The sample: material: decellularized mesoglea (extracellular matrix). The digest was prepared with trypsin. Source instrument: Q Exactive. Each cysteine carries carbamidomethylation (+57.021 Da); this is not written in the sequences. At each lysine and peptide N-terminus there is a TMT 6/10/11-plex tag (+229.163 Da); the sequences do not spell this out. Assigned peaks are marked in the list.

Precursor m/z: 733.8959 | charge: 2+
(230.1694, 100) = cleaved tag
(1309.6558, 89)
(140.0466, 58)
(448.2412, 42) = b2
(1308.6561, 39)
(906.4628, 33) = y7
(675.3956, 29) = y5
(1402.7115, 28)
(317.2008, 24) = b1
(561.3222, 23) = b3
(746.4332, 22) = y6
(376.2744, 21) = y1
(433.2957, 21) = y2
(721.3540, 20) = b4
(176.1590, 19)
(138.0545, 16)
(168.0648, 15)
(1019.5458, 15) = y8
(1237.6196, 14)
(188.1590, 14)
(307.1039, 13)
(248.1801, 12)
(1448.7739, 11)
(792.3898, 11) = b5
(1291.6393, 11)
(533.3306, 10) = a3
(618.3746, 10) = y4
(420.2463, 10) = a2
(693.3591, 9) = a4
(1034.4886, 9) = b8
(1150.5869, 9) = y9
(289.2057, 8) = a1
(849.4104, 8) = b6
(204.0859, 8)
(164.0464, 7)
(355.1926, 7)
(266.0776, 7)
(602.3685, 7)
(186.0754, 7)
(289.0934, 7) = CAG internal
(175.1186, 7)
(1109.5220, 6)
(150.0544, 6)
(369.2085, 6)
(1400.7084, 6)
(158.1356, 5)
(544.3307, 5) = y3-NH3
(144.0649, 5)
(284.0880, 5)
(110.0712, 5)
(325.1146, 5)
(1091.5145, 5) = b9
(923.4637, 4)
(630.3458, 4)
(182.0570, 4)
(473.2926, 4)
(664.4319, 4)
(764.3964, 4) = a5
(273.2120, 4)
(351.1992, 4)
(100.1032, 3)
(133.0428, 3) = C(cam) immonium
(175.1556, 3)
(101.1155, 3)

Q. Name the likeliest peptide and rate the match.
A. SMICAGGQGK
Confidence: 99%

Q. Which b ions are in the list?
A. b1, b2, b3, b4, b5, b6, b8 and b9.

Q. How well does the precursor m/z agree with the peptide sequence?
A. The calculated m/z comes out at 733.8966, for an error of -1.0 ppm.

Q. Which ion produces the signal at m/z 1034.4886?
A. The peak at m/z 1034.4886 is b8: the first 8 residues (SMICAGGQ), charge 1+.

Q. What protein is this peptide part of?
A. Peptidase S1 domain-containing protein (NEMVEDRAFT_v1g105779, A7S5Y0), residues 170 to 179.